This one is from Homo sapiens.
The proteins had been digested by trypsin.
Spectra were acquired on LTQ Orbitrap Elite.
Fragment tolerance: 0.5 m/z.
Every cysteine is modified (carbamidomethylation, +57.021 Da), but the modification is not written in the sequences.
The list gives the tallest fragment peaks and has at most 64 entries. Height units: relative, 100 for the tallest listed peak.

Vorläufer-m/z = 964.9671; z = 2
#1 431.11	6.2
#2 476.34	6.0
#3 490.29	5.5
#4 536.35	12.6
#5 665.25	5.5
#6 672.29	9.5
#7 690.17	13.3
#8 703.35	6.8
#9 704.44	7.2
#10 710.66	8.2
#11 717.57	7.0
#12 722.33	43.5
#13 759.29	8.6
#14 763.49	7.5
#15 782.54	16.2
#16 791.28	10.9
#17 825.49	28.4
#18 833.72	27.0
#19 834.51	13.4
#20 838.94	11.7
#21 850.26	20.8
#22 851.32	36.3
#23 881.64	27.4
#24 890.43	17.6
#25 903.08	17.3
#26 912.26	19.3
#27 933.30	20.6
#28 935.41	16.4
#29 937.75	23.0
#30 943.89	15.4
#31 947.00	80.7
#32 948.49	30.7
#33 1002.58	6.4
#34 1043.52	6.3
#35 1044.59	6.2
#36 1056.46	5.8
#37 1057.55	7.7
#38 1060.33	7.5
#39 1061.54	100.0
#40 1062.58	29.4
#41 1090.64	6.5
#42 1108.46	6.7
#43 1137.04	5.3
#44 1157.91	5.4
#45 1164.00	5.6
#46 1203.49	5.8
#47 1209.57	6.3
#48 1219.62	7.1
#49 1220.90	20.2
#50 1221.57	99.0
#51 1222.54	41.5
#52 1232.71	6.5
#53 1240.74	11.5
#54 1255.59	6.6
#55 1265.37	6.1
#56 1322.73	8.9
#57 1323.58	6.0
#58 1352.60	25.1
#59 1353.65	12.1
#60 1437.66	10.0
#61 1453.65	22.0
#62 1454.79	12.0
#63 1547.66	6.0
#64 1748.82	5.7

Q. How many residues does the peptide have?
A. Its length is 17 residues.

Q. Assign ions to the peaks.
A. {"y5": 536.35, "y6": 665.25, "y7": 722.33, "y8": 851.32, "y10": 1061.54, "y11": 1221.57, "y12": 1352.60, "y13": 1453.65, "y14 2+": 791.28, "b4": 476.34, "b16": 1748.82, "y7-H2O": 704.44, "y10-H2O": 1043.52, "y11-H2O": 1203.49, "y14-H2O 2+": 782.54, "y15-H2O 2+": 838.94, "b6-H2O": 690.17, "b7-H2O": 850.26, "b9-H2O": 1060.33, "b14-NH3": 1547.66, "y10 iso1": 1062.58, "y11 iso1": 1222.54, "y12 iso1": 1353.65, "y13 iso1": 1454.79}

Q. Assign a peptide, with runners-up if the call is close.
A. FSIQTMCPIEGEGNIAR[Label:13C(6)] 99%

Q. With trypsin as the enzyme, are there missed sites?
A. There are none.

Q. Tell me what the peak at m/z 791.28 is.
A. m/z 791.28 = y14 2+; the last 14 residues (QTMCPIEGEGNIAR), charge 2+.